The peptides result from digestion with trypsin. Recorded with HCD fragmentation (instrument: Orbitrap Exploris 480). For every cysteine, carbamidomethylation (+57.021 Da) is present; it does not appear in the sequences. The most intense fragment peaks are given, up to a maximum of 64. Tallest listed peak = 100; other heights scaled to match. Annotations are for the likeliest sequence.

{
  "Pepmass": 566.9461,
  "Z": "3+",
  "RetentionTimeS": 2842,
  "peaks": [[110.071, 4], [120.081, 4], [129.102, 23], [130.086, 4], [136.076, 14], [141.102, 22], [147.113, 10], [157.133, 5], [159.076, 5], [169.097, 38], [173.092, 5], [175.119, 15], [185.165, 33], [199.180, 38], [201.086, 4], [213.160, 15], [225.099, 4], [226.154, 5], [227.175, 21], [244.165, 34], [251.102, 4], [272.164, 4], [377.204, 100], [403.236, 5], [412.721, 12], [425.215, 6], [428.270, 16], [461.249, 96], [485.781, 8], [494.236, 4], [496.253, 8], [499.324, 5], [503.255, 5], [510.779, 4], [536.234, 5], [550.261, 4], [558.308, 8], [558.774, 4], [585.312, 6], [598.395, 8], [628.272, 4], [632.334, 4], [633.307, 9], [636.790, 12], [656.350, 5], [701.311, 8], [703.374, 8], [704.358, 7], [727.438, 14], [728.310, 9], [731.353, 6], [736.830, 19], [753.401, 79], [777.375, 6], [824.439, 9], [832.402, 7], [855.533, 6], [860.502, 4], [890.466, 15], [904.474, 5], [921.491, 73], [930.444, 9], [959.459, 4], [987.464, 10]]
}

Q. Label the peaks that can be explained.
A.
a2	199.180
b2	227.175
y14++	736.830
y1	175.119
immonium Y	136.076
y12++	636.790
y9	987.464
y8	930.444
y14-NH3++	728.310
y5	633.307
y13++	701.311
y4	496.253
y3	425.215
y9++	494.236
y12-NH3++	628.272
immonium H	110.071

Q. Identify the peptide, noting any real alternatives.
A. LLAEGNNGPEAHAYSR (almost certain)

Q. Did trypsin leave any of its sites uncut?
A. Missed cleavages: none.

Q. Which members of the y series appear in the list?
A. y1, y3, y4, y5, y8, y9, y12, y13 and y14.

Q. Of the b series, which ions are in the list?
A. b2.